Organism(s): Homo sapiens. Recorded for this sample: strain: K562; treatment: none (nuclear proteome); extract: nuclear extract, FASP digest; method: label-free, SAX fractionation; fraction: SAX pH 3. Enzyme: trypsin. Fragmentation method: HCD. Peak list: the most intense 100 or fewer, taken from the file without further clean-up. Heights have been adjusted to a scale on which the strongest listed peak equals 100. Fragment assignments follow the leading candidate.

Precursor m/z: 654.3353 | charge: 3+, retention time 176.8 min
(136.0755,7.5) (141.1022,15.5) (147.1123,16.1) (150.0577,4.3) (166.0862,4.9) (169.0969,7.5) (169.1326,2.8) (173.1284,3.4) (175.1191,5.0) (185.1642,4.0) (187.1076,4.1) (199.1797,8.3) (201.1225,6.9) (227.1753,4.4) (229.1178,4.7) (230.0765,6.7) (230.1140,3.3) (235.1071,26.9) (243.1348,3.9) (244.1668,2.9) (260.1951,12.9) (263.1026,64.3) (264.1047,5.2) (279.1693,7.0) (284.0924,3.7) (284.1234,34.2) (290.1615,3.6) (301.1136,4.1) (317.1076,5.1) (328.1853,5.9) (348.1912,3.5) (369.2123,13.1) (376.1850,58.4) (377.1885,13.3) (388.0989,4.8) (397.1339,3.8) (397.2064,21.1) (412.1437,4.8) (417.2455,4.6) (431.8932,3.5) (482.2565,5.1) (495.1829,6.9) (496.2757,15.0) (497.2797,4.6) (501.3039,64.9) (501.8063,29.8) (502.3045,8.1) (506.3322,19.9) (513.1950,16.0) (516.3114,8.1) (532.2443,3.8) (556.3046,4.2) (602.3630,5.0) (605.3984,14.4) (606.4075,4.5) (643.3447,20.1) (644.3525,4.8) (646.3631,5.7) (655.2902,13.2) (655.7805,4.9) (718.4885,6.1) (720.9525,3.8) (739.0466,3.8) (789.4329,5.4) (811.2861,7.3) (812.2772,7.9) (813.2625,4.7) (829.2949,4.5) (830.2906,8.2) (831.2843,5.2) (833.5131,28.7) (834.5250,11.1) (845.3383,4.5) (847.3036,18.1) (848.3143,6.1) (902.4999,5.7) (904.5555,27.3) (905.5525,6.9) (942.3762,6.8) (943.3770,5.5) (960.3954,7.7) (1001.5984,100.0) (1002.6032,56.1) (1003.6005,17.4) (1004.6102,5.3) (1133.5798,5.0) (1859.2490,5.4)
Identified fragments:
* 147.11 = y1+ +K
* 260.20 = y2+ +L
* 506.33 = y4+ +FV
* 605.40 = y5+ +V
* 718.49 = y6+ +I
* 833.51 = y7+ +D
* 904.56 = y8+ +A
* 1001.60 = y9+ +P
* 501.30 = y9++
* 847.30 = b8+
* 960.40 = b9+ +I
* 284.09 = b3-H2O+
* 412.14 = b4-H2O+
* 513.20 = b5-H2O+
* 829.29 = b8-H2O+
* 830.29 = b8-NH3+
* 942.38 = b9-H2O+
* 141.10 = int(PA-CO)
* 169.10 = int(PA)
* 201.12 = int(N[Deamidated]I-CO)
* 229.12 = int(N[Deamidated]I)
* 230.08 = int(NN[Deamidated])
* 230.11 = int(QT)
* 284.12 = int(PAD)
* 301.11 = int(GDQ)
* 317.11 = int(SNN[Deamidated])
* 328.19 = int(DIV)
* 397.21 = int(N[Deamidated]IPA)
* 496.28 = int(PADIV)
* 643.34 = int(PADIVF)
* 497.28 = int(PADIV) isotope
* 501.81 = y9++ isotope
* 502.30 = y9++ 2nd isotope
* 606.41 = y5+ isotope
* 644.35 = int(PADIVF) isotope
* 848.31 = b8+ isotope
* 905.55 = y8+ isotope
* 943.38 = b9-H2O+ isotope
* 1002.60 = y9+ isotope
* 1003.60 = y9+ 2nd isotope
* 1004.61 = y9+ 3rd isotope
Ranked matches: {"EGDQTSNN[Deamidated]IPADIVFVLK": "60%", "EGDQTSN[Deamidated]NIPADIVFVLK": "40%"}
Too few site-determining ions to place the modification firmly.
Neutral mass: 1959.984 Da